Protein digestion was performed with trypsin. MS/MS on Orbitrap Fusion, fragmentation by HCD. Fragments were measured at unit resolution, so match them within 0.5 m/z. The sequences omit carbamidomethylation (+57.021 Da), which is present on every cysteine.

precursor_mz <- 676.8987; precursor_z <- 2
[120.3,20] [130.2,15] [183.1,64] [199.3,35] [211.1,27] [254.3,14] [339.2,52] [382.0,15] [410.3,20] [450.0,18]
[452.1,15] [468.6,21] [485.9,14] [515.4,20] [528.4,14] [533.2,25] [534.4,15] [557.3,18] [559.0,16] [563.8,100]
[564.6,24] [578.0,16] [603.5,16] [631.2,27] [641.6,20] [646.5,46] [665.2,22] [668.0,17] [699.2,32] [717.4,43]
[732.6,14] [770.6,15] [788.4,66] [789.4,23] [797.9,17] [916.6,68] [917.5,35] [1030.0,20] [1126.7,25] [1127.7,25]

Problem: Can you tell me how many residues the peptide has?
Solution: Length: 13 residues.

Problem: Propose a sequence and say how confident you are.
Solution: ILPLQAALTEGAR
Confidence in the match: 99%

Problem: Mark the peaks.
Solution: a2 = 199.3, y9-H2O^2 = 450.0, y10^2 or y5-H2O = 515.4, y5 = 533.2, y11^2 = 563.8, y6 = 646.5, parent-H2O^2 = 668.0, y7 = 717.4, y8 = 788.4, y8 M+1 = 789.4, y9 = 916.6, y9 M+1 = 917.5, y11 = 1126.7

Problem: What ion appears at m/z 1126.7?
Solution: m/z 1126.7 = y11; the last 11 residues (PLQAALTEGAR), charge 1+.

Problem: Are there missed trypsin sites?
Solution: No, none.

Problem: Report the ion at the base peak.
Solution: What appears at m/z 563.8 is y11^2, namely the last 11 residues (PLQAALTEGAR), charge 2+.